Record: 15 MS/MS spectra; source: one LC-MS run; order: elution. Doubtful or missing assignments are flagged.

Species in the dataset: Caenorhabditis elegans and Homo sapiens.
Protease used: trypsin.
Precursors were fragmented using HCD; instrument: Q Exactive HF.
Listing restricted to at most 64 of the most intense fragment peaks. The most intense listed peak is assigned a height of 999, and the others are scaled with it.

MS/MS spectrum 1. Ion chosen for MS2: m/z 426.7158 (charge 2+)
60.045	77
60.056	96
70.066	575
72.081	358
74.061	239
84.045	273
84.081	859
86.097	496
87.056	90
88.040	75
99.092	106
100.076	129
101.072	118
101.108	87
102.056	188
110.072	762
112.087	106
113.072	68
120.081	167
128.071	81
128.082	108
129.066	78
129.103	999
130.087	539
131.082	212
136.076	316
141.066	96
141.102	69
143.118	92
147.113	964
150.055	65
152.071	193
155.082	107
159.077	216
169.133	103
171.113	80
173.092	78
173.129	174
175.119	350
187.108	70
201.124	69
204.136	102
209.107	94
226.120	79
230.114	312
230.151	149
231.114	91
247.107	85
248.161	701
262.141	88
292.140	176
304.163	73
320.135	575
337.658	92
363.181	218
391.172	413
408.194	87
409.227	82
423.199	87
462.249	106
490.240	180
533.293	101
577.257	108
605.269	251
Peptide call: [-17.0265]-QHAAVSEK (confidence 0.45) / none of these (confidence 0.55)
Fragment ions: y1 (147.11) | y5 (533.29) | b3 (320.14) | b4 (391.17) | b5 (490.24) | y1-H2O (129.10) | y1-NH3 (130.09) | a1 (84.05) | a3 (292.14) | a5 (462.25) | Imm-S (60.05) | Imm-V (72.08) | Imm-K-NH3 (84.08) | Imm-Q (101.07) | Imm-K (101.11) | Imm-E (102.06) | Imm-H (110.07)

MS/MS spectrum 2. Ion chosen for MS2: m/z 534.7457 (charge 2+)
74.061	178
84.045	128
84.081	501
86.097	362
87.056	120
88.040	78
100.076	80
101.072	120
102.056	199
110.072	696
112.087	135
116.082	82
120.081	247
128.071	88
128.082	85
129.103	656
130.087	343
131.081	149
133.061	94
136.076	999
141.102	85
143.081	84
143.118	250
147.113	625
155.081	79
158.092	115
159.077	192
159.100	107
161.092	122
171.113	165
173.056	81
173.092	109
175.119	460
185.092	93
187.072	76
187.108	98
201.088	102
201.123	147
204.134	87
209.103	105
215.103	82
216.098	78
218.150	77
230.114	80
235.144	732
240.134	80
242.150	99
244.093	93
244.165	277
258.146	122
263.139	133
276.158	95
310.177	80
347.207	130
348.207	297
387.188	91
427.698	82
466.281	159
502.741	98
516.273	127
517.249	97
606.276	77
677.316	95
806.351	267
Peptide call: YVEASNEEK (confidence 0.85) / none of these (confidence 0.15)
Calculated mass: 1067.4771 Da
Fragment ions: y1 (147.11) | y2 (276.16) | y5 (606.28) | y6 (677.32) | y7 (806.35) | b2 (263.14) | y1-H2O (129.10) | y1-NH3 (130.09) | y2-H2O (258.15) | y3-H2O (387.19) | a2 (235.14) | Imm-E-H2O (84.05) | Imm-K-NH3 (84.08) | Imm-N (87.06) | Imm-E (102.06) | Imm-Y (136.08)

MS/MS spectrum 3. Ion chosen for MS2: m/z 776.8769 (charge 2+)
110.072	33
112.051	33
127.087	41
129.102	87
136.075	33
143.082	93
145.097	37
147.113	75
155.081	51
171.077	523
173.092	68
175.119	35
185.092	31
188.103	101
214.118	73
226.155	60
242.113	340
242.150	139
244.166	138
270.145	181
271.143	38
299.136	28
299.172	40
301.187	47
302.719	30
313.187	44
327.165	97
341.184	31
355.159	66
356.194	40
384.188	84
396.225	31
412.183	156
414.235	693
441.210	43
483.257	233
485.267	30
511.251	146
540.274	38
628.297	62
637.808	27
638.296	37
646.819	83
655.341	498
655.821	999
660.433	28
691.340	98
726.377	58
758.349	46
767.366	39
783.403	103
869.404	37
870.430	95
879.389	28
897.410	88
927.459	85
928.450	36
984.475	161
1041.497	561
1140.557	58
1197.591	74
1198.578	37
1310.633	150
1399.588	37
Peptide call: unassigned

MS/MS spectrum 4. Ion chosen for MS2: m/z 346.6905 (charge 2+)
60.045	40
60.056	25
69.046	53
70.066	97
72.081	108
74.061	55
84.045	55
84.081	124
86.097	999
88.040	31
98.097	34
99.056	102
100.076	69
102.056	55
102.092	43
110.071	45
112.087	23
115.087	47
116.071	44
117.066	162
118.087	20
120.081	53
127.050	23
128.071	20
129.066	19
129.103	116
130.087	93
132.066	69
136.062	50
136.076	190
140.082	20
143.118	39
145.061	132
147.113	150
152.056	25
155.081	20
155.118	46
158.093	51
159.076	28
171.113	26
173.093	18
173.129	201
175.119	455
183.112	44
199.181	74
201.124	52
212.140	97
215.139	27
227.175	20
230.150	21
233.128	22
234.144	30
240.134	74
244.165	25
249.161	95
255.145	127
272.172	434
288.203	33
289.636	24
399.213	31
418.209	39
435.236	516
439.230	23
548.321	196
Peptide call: unknown

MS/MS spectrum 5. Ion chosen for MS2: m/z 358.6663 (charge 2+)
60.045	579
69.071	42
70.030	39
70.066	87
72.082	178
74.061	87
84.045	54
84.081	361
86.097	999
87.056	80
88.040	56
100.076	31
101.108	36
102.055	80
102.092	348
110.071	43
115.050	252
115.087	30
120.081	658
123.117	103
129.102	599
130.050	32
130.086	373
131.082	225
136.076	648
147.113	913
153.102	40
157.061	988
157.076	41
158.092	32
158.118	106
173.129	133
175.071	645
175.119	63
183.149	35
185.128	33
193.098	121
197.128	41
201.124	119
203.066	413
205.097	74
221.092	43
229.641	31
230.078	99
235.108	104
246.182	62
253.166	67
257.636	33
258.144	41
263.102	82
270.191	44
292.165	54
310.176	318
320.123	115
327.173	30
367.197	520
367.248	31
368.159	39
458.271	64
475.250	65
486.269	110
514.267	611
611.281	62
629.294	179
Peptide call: not identified

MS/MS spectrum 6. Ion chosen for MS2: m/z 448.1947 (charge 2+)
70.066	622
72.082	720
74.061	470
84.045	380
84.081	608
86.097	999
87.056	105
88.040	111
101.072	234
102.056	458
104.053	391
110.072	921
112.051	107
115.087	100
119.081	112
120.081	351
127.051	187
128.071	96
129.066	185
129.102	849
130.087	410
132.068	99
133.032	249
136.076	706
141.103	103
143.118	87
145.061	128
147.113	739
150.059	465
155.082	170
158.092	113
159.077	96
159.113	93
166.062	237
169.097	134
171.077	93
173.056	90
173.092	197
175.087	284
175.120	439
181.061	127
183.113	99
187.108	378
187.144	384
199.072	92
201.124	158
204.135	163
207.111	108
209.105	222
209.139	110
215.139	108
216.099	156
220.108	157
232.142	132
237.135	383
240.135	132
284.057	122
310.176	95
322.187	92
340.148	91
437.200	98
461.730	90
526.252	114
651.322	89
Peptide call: no peptide assigned

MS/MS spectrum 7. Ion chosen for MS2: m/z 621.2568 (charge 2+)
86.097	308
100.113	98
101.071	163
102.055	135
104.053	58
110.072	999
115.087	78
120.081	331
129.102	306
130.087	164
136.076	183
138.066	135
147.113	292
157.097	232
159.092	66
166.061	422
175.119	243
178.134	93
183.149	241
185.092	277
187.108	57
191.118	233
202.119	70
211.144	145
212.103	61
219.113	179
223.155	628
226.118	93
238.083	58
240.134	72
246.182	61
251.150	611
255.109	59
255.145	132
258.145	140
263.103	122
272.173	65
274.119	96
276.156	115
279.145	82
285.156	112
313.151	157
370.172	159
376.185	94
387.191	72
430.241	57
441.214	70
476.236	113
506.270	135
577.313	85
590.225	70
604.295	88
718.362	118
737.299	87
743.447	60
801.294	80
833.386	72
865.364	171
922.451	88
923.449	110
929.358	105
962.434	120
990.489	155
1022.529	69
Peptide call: not identified

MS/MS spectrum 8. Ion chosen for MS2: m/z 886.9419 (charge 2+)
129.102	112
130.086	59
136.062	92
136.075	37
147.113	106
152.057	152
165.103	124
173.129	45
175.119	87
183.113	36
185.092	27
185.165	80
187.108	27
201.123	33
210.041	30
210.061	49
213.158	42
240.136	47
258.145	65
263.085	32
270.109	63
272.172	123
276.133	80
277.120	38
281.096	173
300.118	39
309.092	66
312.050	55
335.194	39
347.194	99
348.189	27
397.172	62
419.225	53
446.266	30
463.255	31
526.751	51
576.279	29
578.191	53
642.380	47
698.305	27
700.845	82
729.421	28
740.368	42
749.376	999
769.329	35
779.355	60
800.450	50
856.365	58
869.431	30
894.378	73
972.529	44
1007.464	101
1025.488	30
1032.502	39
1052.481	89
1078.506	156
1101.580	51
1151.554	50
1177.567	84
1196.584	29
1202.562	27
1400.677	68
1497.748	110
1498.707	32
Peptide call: not identified

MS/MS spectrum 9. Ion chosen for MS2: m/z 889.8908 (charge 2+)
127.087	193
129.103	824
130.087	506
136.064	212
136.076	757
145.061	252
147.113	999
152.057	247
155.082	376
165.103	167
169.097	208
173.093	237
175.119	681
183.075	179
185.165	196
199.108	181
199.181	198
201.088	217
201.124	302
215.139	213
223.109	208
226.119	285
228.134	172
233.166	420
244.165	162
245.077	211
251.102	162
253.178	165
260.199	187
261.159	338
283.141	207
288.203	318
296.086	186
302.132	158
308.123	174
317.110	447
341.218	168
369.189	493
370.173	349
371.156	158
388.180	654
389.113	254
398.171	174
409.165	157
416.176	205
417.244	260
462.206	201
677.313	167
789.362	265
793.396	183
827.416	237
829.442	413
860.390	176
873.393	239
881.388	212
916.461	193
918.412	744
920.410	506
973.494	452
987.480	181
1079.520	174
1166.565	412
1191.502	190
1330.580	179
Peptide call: no confident match

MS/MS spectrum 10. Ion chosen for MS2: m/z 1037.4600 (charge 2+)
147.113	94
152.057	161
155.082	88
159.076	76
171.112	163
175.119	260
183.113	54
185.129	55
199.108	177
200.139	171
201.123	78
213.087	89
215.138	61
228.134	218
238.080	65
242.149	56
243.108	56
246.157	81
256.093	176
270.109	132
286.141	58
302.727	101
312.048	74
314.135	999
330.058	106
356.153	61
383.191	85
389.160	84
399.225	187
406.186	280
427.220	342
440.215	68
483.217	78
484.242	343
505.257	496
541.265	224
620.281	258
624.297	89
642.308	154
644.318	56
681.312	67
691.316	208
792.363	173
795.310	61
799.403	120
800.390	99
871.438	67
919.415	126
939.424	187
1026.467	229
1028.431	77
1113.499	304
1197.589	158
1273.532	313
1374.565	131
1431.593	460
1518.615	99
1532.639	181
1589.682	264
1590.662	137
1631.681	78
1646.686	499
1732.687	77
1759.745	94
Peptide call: not identified

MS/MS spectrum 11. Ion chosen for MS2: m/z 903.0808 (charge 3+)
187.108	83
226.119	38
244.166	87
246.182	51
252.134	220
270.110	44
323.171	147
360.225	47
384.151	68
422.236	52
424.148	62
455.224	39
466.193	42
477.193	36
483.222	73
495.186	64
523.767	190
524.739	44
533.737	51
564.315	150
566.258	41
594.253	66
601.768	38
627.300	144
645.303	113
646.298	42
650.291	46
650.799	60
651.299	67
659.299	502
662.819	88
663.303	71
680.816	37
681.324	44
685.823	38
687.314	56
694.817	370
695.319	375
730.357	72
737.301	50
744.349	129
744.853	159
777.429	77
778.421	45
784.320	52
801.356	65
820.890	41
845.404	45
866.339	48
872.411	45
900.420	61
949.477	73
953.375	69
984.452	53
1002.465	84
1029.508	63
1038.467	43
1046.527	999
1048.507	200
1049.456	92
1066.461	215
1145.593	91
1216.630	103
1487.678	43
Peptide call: none found

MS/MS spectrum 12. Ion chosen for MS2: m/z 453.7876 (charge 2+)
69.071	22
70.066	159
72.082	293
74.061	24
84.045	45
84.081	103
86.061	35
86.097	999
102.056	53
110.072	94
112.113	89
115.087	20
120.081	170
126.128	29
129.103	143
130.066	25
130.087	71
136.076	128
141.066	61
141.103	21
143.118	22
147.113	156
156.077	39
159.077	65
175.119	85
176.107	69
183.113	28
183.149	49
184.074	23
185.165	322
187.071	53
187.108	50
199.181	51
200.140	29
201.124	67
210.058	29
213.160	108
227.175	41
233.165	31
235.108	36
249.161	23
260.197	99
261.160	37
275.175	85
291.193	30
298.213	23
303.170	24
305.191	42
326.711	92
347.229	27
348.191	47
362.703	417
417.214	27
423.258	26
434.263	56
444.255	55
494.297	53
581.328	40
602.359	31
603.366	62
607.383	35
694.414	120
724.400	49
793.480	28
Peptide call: IVLFSSLK (confidence 0.98)
Calculated mass: 905.5586 Da
Fragment ions: y1 (147.11) | y2 (260.20) | y3 (347.23) | y4 (434.26) | y5 (581.33) | y6 (694.41) | y7 (793.48) | b2 (213.16) | y1-H2O (129.10) | y1-NH3 (130.09) | a2 (185.17) | internal-SL-H2O (183.11) | internal-SL (201.12) | internal-LF-CO (233.17) | internal-FS (235.11) | internal-LF (261.16) | internal-LFS (348.19) | Imm-V (72.08) | Imm-K-NH3 (84.08) | Imm-L/I (86.10) | Imm-F (120.08)

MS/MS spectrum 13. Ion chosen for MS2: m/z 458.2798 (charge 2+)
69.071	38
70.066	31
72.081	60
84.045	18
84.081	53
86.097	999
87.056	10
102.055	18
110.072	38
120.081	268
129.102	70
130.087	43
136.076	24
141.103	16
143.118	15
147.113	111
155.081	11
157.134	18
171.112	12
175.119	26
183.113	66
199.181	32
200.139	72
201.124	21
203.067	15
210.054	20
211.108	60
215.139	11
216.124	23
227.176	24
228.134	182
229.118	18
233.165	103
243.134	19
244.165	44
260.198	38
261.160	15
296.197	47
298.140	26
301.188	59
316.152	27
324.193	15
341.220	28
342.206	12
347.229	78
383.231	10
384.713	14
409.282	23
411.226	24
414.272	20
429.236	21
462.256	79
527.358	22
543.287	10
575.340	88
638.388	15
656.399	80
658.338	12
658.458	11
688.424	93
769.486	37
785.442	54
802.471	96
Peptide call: INLLDSLK (confidence 0.99)
Calculated mass: 914.5437 Da
Fragment ions: y1 (147.11) | y2 (260.20) | y3 (347.23) | y4 (462.26) | y5 (575.34) | y6 (688.42) | y7 (802.47) | b2 (228.13) | b3 (341.22) | y1-H2O (129.10) | y1-NH3 (130.09) | y7-NH3 (785.44) | b2-NH3 (211.11) | b3-NH3 (324.19) | a2 (200.14) | internal-SL-H2O (183.11) | internal-LL-CO (199.18) | internal-SL (201.12) | internal-DS (203.07) | internal-LL (227.18) | internal-LD (229.12) | internal-LDS-H2O (298.14) | internal-LDS (316.15) | internal-LLDS (429.24) | Imm-K-NH3 (84.08) | Imm-L/I (86.10) | Imm-N (87.06)
Further peaks fit a co-eluting peptide: FLELLGPK (2+), giving y2 (244.17) | b2 (261.16) | y3 (301.19) | y4 (414.27) | y5 (527.36) | y6 (656.40) | y7 (769.49)

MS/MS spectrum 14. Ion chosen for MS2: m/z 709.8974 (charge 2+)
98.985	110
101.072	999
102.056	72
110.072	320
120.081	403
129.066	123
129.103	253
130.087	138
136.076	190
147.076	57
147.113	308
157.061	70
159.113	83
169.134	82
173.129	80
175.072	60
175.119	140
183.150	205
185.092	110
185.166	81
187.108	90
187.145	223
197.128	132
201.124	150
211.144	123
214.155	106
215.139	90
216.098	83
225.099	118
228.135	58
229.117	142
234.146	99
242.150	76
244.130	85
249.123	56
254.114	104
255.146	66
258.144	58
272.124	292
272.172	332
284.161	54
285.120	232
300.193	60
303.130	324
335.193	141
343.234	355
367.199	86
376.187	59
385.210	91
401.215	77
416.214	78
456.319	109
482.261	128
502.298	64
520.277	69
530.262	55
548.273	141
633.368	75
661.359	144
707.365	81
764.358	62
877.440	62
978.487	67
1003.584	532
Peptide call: SSQLPSSLYLPVK (confidence 0.85) / none of these (confidence 0.15)
Calculated mass: 1417.7817 Da
Fragment ions: y1 (147.11) | y3 (343.23) | y4 (456.32) | y9 (1003.58) | y9 2+ (502.30) | b2 (175.07) | b3 (303.13) | b4 (416.21) | y1-H2O (129.10) | y1-NH3 (130.09) | b2-H2O (157.06) | b3-H2O (285.12) | a2 (147.08) | internal-PSS-H2O (254.11) | internal-PSS (272.12) | internal-LPSS (385.21) | internal-PSSLY (548.27) | internal-PSSLYL (661.36) | Imm-Q (101.07) | Imm-Y (136.08)

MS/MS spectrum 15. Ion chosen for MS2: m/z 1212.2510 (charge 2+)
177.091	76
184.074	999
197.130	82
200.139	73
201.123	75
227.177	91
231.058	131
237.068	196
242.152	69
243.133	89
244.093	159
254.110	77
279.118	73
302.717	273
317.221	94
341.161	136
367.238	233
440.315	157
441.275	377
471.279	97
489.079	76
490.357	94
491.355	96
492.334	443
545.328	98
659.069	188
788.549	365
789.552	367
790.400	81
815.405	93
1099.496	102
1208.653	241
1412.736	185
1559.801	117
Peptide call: unassigned